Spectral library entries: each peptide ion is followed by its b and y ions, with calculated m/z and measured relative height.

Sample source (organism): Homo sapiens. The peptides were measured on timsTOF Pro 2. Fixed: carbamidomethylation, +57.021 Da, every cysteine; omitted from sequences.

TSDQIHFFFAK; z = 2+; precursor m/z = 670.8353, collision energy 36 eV
m/z 304.114 intensiteit 49 <b3>
m/z 365.218 intensiteit 49 <y3>
m/z 432.173 intensiteit 28 <b4>
m/z 512.287 intensiteit 37 <y4>
m/z 545.257 intensiteit 100 <b5>
m/z 659.355 intensiteit 77 <y5>
m/z 682.315 intensiteit 33 <b6>
m/z 796.414 intensiteit 98 <y6>
m/z 829.384 intensiteit 34 <b7>
m/z 909.498 intensiteit 61 <y7>
m/z 976.452 intensiteit 5 <b8>
m/z 1037.557 intensiteit 42 <y8>
m/z 1123.521 intensiteit 23 <b9>
m/z 1152.584 intensiteit 4 <y9>

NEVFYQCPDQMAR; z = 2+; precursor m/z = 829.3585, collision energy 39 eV
m/z 244.093 intensiteit 42 <b2>
m/z 343.161 intensiteit 65 <b3>
m/z 377.197 intensiteit 76 <y3>
m/z 490.230 intensiteit 58 <b4>
m/z 505.255 intensiteit 76 <y4>
m/z 620.282 intensiteit 33 <y5>
m/z 653.293 intensiteit 31 <b5>
m/z 717.335 intensiteit 100 <y6>
m/z 877.365 intensiteit 29 <y7>
m/z 941.382 intensiteit 47 <b7>
m/z 1005.424 intensiteit 35 <y8>
m/z 1168.487 intensiteit 34 <y9>
m/z 1315.556 intensiteit 36 <y10>

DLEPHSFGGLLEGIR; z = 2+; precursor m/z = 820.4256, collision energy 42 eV
m/z 358.161 intensiteit 38 <b3>
m/z 587.351 intensiteit 100 <y5>
m/z 700.435 intensiteit 61 <y6>
m/z 757.457 intensiteit 40 <y7>
m/z 814.478 intensiteit 34 <y8>
m/z 883.394 intensiteit 38 <b8>
m/z 961.547 intensiteit 43 <y9>
m/z 1185.637 intensiteit 43 <y11>
m/z 1282.690 intensiteit 28 <y12>
m/z 1295.627 intensiteit 41 <b12>